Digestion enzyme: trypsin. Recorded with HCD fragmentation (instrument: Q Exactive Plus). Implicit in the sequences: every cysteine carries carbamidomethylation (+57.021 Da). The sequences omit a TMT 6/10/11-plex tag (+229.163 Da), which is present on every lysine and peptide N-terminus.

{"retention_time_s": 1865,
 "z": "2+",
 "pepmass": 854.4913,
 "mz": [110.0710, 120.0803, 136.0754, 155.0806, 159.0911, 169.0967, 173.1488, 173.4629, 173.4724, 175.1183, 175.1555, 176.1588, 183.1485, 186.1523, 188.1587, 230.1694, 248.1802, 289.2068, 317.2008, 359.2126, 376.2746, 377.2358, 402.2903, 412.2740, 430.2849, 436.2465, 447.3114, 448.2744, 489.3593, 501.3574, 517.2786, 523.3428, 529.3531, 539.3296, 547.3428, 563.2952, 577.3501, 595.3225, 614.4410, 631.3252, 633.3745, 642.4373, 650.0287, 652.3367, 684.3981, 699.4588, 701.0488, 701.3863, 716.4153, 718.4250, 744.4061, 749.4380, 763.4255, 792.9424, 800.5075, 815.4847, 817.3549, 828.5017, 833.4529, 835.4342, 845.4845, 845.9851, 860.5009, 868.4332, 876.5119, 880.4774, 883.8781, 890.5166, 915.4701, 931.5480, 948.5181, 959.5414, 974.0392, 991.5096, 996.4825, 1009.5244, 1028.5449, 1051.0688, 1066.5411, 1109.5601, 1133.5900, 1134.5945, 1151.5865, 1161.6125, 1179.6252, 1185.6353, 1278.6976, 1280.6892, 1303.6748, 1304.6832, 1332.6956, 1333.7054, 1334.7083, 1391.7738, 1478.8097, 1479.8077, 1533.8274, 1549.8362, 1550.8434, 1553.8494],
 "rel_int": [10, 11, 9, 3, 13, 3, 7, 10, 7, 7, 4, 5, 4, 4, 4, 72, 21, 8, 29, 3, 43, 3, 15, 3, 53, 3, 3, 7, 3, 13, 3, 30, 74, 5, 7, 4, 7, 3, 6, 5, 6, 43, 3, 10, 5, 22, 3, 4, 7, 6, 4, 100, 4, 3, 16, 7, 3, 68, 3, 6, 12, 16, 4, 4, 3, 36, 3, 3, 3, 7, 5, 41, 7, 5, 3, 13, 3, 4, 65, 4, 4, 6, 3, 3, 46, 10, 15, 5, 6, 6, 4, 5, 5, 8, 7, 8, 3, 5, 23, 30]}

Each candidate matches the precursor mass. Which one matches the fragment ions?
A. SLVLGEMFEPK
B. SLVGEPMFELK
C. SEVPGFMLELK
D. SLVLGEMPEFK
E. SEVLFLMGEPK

Selected: D, SLVLGEMPEFK. Looking at matched b and y ions, we get 16 for A, 9 for B, 5 for C, 18 for D and 4 for E.

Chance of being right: 99%
Peak annotations: 120.08 -> imm F | 230.17 -> whole tag | 289.21 -> a1+ | 317.20 -> b1+ | 376.27 -> y1+ | 402.29 -> a2+ | 412.27 -> b2-H2O+ | 430.28 -> b2+ | 501.36 -> a3+ | 523.34 -> y2+ | 529.35 -> b3+ | 614.44 -> a4+ | 642.44 -> b4+ | 699.46 -> b5+ | 749.44 -> y4+ | 800.51 -> a6+ | 828.50 -> b6+ | 845.48 -> p-H2O++ | 845.99 -> p-H2O++ iso1 | 880.48 -> y5+ | 931.55 -> a7+ | 959.54 -> b7+ | 991.51 -> y6-H2O+ | 1009.52 -> y6+ | 1066.54 -> y7+ | 1161.61 -> y8-H2O+ | 1179.63 -> y8+ | 1185.64 -> b9+ | 1278.70 -> y9+ | 1332.70 -> b10+ | 1333.71 -> b10+ iso1 | 1334.71 -> b10+ iso2 | 1391.77 -> y10+